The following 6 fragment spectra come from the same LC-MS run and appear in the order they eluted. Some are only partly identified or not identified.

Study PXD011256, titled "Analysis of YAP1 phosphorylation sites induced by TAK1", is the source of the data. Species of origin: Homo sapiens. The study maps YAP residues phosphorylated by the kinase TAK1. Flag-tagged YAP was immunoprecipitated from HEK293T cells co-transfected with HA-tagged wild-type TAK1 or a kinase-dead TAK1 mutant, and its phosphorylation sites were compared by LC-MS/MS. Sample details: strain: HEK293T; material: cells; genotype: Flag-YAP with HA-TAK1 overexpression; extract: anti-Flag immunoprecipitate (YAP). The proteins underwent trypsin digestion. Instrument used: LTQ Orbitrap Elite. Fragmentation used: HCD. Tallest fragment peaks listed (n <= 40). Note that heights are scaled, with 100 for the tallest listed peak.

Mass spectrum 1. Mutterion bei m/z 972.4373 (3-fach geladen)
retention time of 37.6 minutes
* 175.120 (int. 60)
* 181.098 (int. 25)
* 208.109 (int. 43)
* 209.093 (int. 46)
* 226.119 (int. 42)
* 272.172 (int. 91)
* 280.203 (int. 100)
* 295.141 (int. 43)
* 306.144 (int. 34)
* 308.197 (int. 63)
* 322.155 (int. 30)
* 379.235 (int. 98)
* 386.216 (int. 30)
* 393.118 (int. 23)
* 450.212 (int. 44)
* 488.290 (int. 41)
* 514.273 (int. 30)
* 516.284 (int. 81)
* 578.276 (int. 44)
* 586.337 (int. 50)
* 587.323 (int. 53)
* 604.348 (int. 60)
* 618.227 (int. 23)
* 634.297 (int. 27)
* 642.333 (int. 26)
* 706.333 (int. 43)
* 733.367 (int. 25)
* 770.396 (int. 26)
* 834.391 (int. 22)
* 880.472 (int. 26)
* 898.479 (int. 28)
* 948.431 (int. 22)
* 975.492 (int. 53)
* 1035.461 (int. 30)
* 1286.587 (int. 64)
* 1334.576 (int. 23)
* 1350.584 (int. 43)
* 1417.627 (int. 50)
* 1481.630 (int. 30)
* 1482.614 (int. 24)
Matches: {"QPPPLAPQS(ph)PQGGVMGGSNSNQQQQM(ox)R": "probable"}
Chemical formula: C115H188N39O44PS2
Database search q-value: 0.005
Observed mass: 2914.290 Da
Peak labels:
| m/z | ion |
|---|---|
| 175.120 | y1 |
| 208.109 | b2-H2O |
| 209.093 | b2-NH3 |
| 226.119 | b2 |
| 306.144 | b3-NH3 |
| 308.197 | internal PPL |
| 322.155 | y2 |
| 379.235 | internal PPLA |
| 386.216 | y3-CH4SO |
| 393.118 | internal PQS(ph) |
| 450.212 | y3 |
| 514.273 | y4-CH4SO |
| 516.284 | b5-NH3 |
| 578.276 | y4 |
| 586.337 | b6-H2O |
| 587.323 | b6-NH3 |
| 604.348 | b6 |
| 618.227 | internal PQS(ph)PQ |
| 642.333 | y5-CH4SO |
| 706.333 | y5 |
| 770.396 | y6-CH4SO |
| 834.391 | y6 |
| 898.479 | b9-H3PO4 |
| 948.431 | y7 |
| 1035.461 | y8 |
| 1286.587 | y12-CH4SO |
| 1350.584 | y12 |
| 1417.627 | y13-CH4SO |
| 1481.630 | y13 |

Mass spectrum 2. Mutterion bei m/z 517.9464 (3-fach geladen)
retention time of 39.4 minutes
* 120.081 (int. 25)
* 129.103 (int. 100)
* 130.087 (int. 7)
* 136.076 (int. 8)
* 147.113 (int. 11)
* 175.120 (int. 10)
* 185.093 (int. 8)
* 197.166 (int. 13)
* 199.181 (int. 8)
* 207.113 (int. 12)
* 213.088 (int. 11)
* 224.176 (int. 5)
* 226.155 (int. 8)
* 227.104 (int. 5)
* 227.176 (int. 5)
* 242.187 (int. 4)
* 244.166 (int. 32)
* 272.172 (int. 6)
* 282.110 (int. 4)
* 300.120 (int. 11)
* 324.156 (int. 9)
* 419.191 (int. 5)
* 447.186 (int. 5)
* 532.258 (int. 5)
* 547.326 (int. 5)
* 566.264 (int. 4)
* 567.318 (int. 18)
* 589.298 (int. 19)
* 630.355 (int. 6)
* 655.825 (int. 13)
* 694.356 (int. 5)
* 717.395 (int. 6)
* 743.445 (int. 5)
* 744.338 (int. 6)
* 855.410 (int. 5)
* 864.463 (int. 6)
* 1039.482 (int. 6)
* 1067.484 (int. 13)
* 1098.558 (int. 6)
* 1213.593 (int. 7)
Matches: {"KLPDSFFKPPEPK, carrying a sodium ion in place of a proton (+21.982 Da) at an undetermined site": "probable"}
Observed mass: 1550.817 Da
Peak labels:
| m/z | ion |
|---|---|
| 120.081 | imm F |
| 129.103 | y1-H2O |
| 130.087 | y1-NH3 |
| 147.113 | y1 |
| 224.176 | b2-H2O |
| 226.155 | y2-H2O |
| 242.187 | b2 |
| 244.166 | y2 |
| 282.110 | internal PDS-H2O |
| 300.120 | internal PDS |
| 447.186 | internal PDSF |
| 589.298 | y5 |
| 655.825 | y11(2+) |
| 694.356 | b12-H2O(2+) |
| 717.395 | y6 |
| 864.463 | y7 |
| 1098.558 | y9 |
| 1213.593 | y10 |

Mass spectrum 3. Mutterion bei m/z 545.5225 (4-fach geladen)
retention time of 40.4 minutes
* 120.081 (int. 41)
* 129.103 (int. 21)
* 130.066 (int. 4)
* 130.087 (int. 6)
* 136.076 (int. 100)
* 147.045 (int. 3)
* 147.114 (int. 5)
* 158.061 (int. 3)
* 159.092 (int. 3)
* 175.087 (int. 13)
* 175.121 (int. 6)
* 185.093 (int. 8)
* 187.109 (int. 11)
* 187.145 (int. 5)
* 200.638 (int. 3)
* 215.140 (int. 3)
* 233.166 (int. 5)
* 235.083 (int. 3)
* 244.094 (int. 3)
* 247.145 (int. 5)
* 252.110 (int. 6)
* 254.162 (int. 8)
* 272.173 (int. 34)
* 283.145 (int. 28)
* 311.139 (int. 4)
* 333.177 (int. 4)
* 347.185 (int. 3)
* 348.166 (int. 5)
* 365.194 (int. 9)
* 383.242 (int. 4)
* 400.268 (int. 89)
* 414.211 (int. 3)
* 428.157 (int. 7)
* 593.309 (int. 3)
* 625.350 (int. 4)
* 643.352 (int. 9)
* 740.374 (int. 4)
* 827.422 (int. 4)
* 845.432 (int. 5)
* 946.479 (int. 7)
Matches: {"YFLNHIDQTTTW(ox)QDPRK": "uncertain"}
Observed mass: 2178.061 Da
Peak labels:
| m/z | ion |
|---|---|
| 120.081 | imm F |
| 129.103 | y1-H2O |
| 130.087 | y1-NH3 |
| 136.076 | imm Y |
| 147.114 | y1 |
| 159.092 | imm W |
| 200.638 | y3(2+) |
| 244.094 | internal DQ |
| 252.110 | internal NH |
| 254.162 | internal PR |
| 283.145 | a2 |
| 311.139 | b2 |
| 365.194 | internal LNH |
| 383.242 | y3-NH3 |
| 400.268 | y3 |
| 414.211 | y6-H2O(2+) |
| 625.350 | y5-H2O |
| 643.352 | y5 |
| 827.422 | y6-H2O |
| 845.432 | y6 |
| 946.479 | y7 |

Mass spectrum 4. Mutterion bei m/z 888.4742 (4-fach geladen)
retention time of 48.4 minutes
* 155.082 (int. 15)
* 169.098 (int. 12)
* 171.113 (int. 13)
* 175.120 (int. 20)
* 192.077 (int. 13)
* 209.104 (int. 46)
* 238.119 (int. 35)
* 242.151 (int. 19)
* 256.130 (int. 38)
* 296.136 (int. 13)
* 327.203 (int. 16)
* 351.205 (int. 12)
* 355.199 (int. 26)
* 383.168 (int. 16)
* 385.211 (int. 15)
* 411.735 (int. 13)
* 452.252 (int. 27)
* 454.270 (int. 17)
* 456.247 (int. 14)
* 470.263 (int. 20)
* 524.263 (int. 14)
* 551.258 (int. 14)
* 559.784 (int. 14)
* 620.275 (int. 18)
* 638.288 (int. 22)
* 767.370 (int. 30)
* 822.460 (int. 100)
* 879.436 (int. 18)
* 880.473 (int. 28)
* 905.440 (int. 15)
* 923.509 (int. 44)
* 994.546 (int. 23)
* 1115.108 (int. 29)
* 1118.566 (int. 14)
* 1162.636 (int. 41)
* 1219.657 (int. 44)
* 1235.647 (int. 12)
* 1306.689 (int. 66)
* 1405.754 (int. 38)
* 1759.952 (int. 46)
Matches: unknown
Observed mass: 3549.868 Da

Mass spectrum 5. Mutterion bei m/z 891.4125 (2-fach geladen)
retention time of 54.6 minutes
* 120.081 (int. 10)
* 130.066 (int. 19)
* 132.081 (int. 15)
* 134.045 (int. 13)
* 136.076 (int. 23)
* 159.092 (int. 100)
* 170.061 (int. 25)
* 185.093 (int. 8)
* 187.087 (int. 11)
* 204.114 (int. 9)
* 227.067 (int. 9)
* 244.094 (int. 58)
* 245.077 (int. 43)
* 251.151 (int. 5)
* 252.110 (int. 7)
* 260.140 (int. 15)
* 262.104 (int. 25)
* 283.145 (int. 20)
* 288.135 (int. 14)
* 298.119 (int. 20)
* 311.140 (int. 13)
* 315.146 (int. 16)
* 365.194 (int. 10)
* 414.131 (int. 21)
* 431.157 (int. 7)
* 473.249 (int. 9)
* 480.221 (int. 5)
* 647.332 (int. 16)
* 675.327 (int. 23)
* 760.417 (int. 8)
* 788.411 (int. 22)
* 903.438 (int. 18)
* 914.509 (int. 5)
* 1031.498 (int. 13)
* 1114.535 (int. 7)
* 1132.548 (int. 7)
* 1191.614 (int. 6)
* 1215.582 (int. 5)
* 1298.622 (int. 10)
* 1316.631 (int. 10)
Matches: {"YFLNHIDQTTTWQD": "secure"}
Chemical formula: C81H112N20O26
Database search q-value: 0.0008
Observed mass: 1780.810 Da
Peak labels:
| m/z | ion |
|---|---|
| 120.081 | imm F |
| 134.045 | y1 |
| 136.076 | imm Y |
| 159.092 | imm W |
| 244.094 | y2-H2O |
| 245.077 | y2-NH3 |
| 251.151 | internal HI |
| 252.110 | internal NH |
| 260.140 | internal TW-CO |
| 262.104 | y2 |
| 283.145 | a2 |
| 288.135 | internal TW |
| 311.140 | b2 |
| 315.146 | internal WQ |
| 365.194 | internal LNH |
| 431.157 | y3-NH3 |
| 480.221 | internal NHID |
| 647.332 | a5 |
| 675.327 | b5 |
| 760.417 | a6 |
| 788.411 | b6 |
| 903.438 | b7 |
| 1031.498 | b8 |
| 1114.535 | b9-H2O |
| 1132.548 | b9 |
| 1215.582 | b10-H2O |
| 1316.631 | b11-H2O |

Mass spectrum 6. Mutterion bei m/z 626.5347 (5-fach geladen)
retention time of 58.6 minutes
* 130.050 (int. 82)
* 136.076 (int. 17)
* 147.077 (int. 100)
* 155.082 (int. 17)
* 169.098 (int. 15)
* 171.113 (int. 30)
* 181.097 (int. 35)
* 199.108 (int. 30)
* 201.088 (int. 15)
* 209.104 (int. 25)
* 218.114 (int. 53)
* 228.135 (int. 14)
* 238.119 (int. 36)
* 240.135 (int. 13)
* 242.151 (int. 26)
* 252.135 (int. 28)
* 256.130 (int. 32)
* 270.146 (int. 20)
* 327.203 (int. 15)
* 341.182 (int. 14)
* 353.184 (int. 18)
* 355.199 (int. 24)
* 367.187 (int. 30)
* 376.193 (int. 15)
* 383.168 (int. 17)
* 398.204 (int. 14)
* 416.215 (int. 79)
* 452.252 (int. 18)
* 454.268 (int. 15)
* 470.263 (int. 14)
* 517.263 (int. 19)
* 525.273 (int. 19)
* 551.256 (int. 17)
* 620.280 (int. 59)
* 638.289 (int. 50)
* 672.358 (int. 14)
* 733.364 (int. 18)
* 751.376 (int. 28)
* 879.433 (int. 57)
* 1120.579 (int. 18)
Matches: {"AHSSPASLQLGAVSPGTLTPTGVVSGPAATPTAQ": "probable"}
Chemical formula: C135H222N38O47
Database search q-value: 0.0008
Observed mass: 3127.637 Da
Peak labels:
| m/z | ion |
|---|---|
| 130.050 | y1-NH3 |
| 147.077 | y1 |
| 155.082 | internal PG |
| 169.098 | internal PA |
| 171.113 | internal LG |
| 181.097 | internal TP-H2O |
| 199.108 | internal TP |
| 201.088 | y2-NH3 |
| 209.104 | b2 |
| 218.114 | y2 |
| 228.135 | internal GAV |
| 238.119 | internal SPA-H2O |
| 240.135 | internal PAA |
| 242.151 | internal LQ |
| 252.135 | internal ATP-H2O |
| 256.130 | internal SPA |
| 270.146 | internal ATP |
| 341.182 | internal VSPG |
| 355.199 | internal AVSP |
| 367.187 | b8-H2O(2+) |
| 376.193 | b8(2+) |
| 383.168 | b4 |
| 398.204 | y4-H2O |
| 416.215 | y4 |
| 454.268 | internal PTGVV |
| 470.263 | internal PGTLT |
| 517.263 | y5 |
| 525.273 | b11(2+) |
| 551.256 | b6 |
| 620.280 | b7-H2O |
| 638.289 | b7 |
| 733.364 | b8-H2O |
| 751.376 | b8 |
| 879.433 | b9 |
| 1120.579 | b12 |